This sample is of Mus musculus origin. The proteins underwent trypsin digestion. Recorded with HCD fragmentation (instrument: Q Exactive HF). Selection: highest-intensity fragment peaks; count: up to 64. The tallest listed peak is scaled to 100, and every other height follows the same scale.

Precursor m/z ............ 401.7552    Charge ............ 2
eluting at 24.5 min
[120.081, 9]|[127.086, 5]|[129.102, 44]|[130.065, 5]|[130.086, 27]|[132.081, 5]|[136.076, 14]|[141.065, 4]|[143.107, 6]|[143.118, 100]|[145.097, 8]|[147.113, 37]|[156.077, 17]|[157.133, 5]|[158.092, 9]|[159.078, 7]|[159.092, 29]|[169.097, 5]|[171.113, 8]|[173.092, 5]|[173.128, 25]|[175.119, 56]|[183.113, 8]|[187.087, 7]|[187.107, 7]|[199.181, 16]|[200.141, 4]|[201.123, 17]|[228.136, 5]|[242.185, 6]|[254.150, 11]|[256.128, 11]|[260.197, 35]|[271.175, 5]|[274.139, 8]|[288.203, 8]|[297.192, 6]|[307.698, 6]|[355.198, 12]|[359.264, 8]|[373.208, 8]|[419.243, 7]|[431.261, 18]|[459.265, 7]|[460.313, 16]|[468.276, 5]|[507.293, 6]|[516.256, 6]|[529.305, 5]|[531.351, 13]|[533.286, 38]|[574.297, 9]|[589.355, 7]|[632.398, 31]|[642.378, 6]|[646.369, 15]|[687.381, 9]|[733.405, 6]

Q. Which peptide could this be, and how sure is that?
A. GLTATVLK
Estimated confidence: 0.99

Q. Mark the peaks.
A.
147.11,y1
260.20,y2
359.26,y3
460.31,y4
531.35,y5
632.40,y6
171.11,b2
129.10,y1-H2O
130.09,y1-NH3
242.19,y2-H2O
307.70,y6-H2O++
254.15,b3-H2O
143.12,a2
256.13,internal TAT-H2O
274.14,internal TAT
373.21,internal TATV

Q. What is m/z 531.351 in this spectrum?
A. The peak at m/z 531.351 is the ion y5, which here means the last 5 residues (ATVLK), charge 1+.

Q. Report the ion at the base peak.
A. m/z 143.118: a2, the first 2 residues (GL), charge 1+, minus CO.

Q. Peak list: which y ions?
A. y1, y2, y3, y4, y5 and y6.

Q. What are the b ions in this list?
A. b2.